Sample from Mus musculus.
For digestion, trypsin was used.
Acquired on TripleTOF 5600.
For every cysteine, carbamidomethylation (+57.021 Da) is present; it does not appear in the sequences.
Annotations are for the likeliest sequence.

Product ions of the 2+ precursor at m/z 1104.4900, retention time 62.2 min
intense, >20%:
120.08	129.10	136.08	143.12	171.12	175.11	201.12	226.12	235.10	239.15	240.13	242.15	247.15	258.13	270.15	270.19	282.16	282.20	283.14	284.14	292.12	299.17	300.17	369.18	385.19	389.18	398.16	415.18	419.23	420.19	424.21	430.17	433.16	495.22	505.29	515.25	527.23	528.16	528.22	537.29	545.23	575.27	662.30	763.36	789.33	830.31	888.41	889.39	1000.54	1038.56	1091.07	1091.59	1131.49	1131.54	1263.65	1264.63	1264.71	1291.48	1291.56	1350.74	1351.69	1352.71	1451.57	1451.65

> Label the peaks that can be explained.
515.25 = y5, 789.33 = y7, 888.41 = y8, 1131.54 = y11, 1291.56 = y12, 1451.57 = y13, 235.10 = b2, 398.16 = b3, 545.23 = b4, 369.18 = y4-NH3, 527.23 = b4-H2O, 120.08 = imm F, 136.08 = imm Y

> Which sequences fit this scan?
SFYFVLCCGSVVCNEGGPR
Confidence: almost certain
Close rivals: none in contention